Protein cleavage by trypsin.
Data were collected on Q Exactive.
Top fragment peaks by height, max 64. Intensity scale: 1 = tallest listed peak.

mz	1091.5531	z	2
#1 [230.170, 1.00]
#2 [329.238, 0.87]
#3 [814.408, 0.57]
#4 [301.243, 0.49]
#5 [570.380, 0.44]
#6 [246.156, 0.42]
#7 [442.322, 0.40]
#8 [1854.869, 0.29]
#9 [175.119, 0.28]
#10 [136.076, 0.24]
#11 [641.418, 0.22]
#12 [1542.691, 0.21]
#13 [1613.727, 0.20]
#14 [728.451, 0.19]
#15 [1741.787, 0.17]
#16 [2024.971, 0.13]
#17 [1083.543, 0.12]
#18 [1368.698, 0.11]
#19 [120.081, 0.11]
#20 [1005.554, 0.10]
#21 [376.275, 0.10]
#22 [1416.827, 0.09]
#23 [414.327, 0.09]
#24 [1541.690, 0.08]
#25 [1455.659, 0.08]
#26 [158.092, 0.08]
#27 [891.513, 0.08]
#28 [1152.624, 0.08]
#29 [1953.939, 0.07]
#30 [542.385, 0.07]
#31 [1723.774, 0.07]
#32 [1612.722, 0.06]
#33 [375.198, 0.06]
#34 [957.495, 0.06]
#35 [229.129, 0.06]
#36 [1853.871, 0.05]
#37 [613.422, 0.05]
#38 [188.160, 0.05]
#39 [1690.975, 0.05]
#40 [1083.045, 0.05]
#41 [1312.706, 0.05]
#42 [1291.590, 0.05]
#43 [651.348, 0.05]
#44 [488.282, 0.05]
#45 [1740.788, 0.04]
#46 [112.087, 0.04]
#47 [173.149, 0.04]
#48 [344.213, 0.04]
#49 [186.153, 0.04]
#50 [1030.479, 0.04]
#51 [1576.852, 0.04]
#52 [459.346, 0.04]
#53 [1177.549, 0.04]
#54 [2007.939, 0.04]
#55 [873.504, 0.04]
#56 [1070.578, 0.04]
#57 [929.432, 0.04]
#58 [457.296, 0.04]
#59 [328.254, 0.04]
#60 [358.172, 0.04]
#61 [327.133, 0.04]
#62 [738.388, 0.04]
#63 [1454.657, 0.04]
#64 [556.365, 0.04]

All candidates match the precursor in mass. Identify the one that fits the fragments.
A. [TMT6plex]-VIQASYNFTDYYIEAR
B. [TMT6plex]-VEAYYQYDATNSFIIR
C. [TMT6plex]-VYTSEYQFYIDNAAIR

Candidate A: [TMT6plex]-VIQASYNFTDYYIEAR. Looking at matched b and y ions, we get 24 for A, 3 for B and 3 for C.

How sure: 99%
Interpreted peaks: 112.087 immonium R-NH3, 120.081 immonium F, 136.076 immonium Y, 158.092 y1-NH3, 175.119 y1, 229.129 y2-NH3, 230.170 cleaved tag, 246.156 y2, 301.243 a1, 327.133 YY internal, 329.238 b1, 358.172 y3-NH3, 375.198 y3, 414.327 a2, 442.322 b2, 488.282 y4, 542.385 a3, 570.380 b3, 613.422 a4, 641.418 b4, 651.348 y5, 728.451 b5, 814.408 y6, 873.504 b6-H2O, 891.513 b6, 929.432 y7, 1005.554 b7, 1030.479 y8, 1083.045 precursor-NH3^2+, 1083.543 precursor-NH3^2+ M+1, 1152.624 b8, 1177.549 y9, 1291.590 y10, 1368.698 b10, 1454.657 y11, 1541.690 y12, 1612.722 y13, 1740.788 y14, 1853.871 y15